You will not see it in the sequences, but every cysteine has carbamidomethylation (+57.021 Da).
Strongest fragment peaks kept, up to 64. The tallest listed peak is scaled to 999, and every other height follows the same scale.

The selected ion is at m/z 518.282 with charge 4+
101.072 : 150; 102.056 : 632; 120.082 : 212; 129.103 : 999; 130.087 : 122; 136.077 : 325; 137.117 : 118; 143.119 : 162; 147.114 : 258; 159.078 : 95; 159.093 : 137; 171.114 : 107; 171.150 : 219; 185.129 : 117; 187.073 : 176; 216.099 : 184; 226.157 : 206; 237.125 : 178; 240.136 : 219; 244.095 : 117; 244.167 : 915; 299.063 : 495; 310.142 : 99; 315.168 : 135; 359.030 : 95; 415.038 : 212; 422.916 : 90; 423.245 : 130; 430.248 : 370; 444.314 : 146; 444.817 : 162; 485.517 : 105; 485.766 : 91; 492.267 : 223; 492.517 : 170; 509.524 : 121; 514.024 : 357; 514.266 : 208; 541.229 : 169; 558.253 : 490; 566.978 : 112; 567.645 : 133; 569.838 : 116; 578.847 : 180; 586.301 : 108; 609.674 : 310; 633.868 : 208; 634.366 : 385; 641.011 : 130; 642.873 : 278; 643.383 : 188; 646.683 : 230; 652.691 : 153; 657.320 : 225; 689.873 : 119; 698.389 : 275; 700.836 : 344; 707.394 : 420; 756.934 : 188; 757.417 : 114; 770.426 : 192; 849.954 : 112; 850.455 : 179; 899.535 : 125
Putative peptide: NEKGEVEQEKLDKIWPK (very high, 99%)
Modifications: none
Elemental formula: C92H148N24O30
Matched intensity: 61%
Protein match: Plasma membrane calcium-transporting ATPase 4 (ATP2B4, P23634)
Location: 733-749
Ions assigned: 101.072 immonium Q, 102.056 immonium E, 129.103 y_1-H2O, 130.087 y_1-NH3, 147.114 y_1, 159.078 int. GE-CO, 159.093 immonium W, 187.073 int. GE, 216.099 a_2, 226.157 y_2-H2O, 244.095 b_2, 244.167 y_2, 315.168 int. EKG, 430.248 y_3, 514.024 precursor-NH3++++, 541.229 b_5-NH3, 558.253 b_5, 566.978 y_14+++, 569.838 y_9-H2O++, 578.847 y_9++, 609.674 y_15+++, 633.868 y_10-H2O++, 634.366 y_10-NH3++, 642.873 y_10++, 652.691 y_16+++, 657.320 b_6, 698.389 y_11-H2O++, 707.394 y_11++, 756.934 y_12++, 849.954 y_14++, 850.455 y_14++ iso1, 899.535 y_7

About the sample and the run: The sample was obtained from Homo sapiens. Sample conditions: extract: whole proteome; method: triplex SILAC (light/medium/heavy), basic reversed-phase fractionation, Q Exactive; silac mix: light DMSO, medium lenalidomide 1 uM, heavy lenalidomide 10 uM; fraction: 22. The protease here was trypsin. Fragmentation: HCD.